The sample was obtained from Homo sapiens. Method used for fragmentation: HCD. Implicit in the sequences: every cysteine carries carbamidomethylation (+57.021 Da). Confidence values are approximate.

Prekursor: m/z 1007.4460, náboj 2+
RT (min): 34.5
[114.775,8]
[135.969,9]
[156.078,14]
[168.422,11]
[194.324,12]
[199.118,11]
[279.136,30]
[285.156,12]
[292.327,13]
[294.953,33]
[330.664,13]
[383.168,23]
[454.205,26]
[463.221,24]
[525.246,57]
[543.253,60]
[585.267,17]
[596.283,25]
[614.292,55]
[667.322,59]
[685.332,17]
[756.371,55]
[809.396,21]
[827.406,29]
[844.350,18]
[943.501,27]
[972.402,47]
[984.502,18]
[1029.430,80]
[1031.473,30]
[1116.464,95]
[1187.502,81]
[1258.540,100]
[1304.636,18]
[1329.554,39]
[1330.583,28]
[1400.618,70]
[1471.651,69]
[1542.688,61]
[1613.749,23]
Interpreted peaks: 156.08 [y1+ +H]; 585.27 [y5+]; 844.35 [y8+ +GSD]; 972.40 [y10+ +GA]; 1029.43 [y11+ +G]; 1116.46 [y12+ +S]; 1187.50 [y13+ +A]; 1258.54 [y14+ +A]; 1400.62 [y16+ +AA]; 1471.65 [y17+ +A]; 1542.69 [y18+ +A]; 543.25 [b8+]; 614.29 [b9+ +A]; 685.33 [b10+ +A]; 756.37 [b11+ +A]; 827.41 [b12+ +A]; 383.17 [b6-H2O+]; 454.21 [b7-H2O+]; 525.25 [b8-H2O+]; 596.28 [b9-H2O+]; 667.32 [b10-H2O+]; 809.40 [b12-H2O+]; 285.16 [internal AAAA]
Top hit: GGGSAAAAAAAAASGGAGSDNSVEH
Estimated probability: 0.99
PTMs: none
Share of listed intensity explained: 76%
Bonds covered: 12 of 24
Protein match: Pre-B-cell leukemia transcription factor 1 (PBX1, P40424)
Species: Homo sapiens